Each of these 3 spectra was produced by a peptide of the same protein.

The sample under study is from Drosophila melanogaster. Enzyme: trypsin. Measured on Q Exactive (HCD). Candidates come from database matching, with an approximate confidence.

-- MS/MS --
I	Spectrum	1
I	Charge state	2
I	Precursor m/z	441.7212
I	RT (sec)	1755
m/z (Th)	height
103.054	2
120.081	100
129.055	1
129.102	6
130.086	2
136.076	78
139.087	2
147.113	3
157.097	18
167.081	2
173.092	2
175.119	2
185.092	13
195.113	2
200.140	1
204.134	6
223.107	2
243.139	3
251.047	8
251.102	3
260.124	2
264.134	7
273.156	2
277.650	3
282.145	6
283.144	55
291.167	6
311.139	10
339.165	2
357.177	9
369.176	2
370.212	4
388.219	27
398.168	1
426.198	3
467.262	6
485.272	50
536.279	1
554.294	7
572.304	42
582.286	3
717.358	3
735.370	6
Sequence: FYSPPSGK [almost certain]
Explained peaks:
m/z 147.11: y1
m/z 204.13: y2
m/z 291.17: y3
m/z 388.22: y4
m/z 485.27: y5
m/z 243.14: y5^2+
m/z 572.30: y6
m/z 735.37: y7
m/z 311.14: b2
m/z 398.17: b3
m/z 129.10: y1-18
m/z 130.09: y1-17
m/z 273.16: y3-18
m/z 370.21: y4-18
m/z 467.26: y5-18
m/z 554.29: y6-18
m/z 277.65: y6-18^2+
m/z 717.36: y7-18
m/z 283.14: a2
m/z 157.10: int. SP-28
m/z 167.08: int. SP-18
m/z 185.09: int. SP
m/z 195.11: int. PP
m/z 223.11: int. YS-28
m/z 251.10: int. YS
m/z 264.13: int. SPP-18
m/z 282.15: int. SPP
m/z 339.17: int. PPSG
m/z 369.18: int. SPPS
m/z 120.08: immonium F
m/z 136.08: immonium Y

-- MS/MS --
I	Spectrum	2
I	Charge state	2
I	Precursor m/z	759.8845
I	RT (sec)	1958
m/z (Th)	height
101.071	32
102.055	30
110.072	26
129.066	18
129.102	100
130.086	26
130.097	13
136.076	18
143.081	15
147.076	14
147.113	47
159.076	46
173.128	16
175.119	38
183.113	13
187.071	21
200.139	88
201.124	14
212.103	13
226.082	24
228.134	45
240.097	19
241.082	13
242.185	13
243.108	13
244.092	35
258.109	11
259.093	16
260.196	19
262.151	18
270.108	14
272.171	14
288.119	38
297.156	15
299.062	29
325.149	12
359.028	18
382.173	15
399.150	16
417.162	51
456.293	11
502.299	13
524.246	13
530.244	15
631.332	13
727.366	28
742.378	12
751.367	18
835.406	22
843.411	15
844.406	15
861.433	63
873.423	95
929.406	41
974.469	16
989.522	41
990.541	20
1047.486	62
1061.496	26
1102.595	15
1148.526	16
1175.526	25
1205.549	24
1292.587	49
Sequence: TGEELKTEENQLK [almost certain]
Explained peaks:
m/z 147.11: y1
m/z 260.20: y2
m/z 502.30: y4
m/z 631.33: y5
m/z 861.43: y7
m/z 989.52: y8
m/z 1102.60: y9
m/z 159.08: b2
m/z 288.12: b3
m/z 417.16: b4
m/z 530.24: b5
m/z 129.10: y1-18
m/z 130.09: y1-17
m/z 242.19: y2-18
m/z 742.38: y6-18
m/z 843.41: y7-18
m/z 844.41: y7-17
m/z 270.11: b3-18
m/z 399.15: b4-18
m/z 751.37: parent-17^2+
m/z 101.07: immonium Q
m/z 102.06: immonium E

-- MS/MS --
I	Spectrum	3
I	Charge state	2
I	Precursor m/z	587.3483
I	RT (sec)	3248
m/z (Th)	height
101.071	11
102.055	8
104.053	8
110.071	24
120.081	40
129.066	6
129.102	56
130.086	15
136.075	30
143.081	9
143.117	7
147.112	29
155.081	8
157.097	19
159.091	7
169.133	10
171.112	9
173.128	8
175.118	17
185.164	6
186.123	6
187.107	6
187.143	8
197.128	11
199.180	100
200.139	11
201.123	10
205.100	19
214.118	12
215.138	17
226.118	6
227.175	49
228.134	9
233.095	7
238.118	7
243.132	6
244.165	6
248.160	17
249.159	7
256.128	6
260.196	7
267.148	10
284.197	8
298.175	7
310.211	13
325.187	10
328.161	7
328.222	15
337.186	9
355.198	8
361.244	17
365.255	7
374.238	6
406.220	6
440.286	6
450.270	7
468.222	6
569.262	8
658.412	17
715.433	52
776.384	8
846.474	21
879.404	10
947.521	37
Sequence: LLTMGPTVITK [almost certain]
Explained peaks:
m/z 147.11: y1
m/z 248.16: y2
m/z 361.24: y3
m/z 658.41: y6
m/z 715.43: y7
m/z 846.47: y8
m/z 947.52: y9
m/z 227.18: b2
m/z 328.22: b3
m/z 129.10: y1-18
m/z 130.09: y1-17
m/z 310.21: b3-18
m/z 199.18: a2
m/z 155.08: int. GP
m/z 173.13: int. TV-28
m/z 187.14: int. LT-28
m/z 197.13: int. LT-18
m/z 201.12: int. TV
m/z 205.10: int. TM-28
m/z 215.14: int. LT
m/z 233.10: int. TM
m/z 238.12: int. GPT-18
m/z 256.13: int. GPT
m/z 298.18: int. PTV
m/z 355.20: int. GPTV
m/z 104.05: immonium M

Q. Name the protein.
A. Apoptosis inhibitor 5 homolog (cass, Q9V431).

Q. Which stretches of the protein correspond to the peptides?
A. LLTMGPTVITK (161-171), TGEELKTEENQLK (403-415), FYSPPSGK (491-498).

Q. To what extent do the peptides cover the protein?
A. 32 of 536 residues, which is 6%.